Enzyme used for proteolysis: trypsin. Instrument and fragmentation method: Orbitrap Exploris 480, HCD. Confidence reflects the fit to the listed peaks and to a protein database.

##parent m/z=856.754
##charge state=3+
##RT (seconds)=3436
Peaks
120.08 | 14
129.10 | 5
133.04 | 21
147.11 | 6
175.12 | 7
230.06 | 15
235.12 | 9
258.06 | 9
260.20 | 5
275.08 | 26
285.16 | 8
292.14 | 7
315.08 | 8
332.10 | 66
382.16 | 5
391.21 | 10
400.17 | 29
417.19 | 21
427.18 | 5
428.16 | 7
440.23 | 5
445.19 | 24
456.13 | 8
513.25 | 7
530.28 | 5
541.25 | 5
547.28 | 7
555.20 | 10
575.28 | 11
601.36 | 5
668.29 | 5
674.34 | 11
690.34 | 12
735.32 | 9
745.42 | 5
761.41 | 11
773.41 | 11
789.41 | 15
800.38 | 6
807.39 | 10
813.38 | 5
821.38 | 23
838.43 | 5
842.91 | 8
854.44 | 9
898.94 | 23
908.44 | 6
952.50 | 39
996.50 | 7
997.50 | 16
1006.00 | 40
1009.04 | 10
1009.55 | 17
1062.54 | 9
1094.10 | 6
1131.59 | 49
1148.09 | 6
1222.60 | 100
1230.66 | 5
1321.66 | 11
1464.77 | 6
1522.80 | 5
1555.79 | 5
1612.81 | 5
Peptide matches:
1) C[Carbamidomethyl]NGLLPVW[Oxidation]GPHVPESAFATC[Carbamidomethyl]LAR	low
2) C[Carbamidomethyl]NGLLPVWGPH[Oxidation]VPESAFATC[Carbamidomethyl]LAR	very low
3) C[Carbamidomethyl]NGLLP[Oxidation]VWGPHVPESAFATC[Carbamidomethyl]LAR	very low
Precursor neutral mass: 2567.240 Da
Peak identities (top candidate): 175.12 (y1), 838.43 (y7), 996.50 (y9), 1222.60 (y11), 1321.66 (y12), 1555.79 (y14), 1612.81 (y15), 1006.00 (y18++), 1062.54 (y19++), 275.08 (b2), 332.10 (b3), 445.19 (b4), 898.94 (y16-H2O++), 258.06 (b2-NH3), 315.08 (b3-NH3), 427.18 (b4-H2O), 428.16 (b4-NH3), 541.25 (b5-NH3), 133.04 (a1), 417.19 (a4), 235.12 (internal PH), 285.16 (internal NGL), 292.14 (internal GPH), 391.21 (internal GPHV), 690.34 (internal PVW[Oxidation]GPH), 120.08 (imm. F)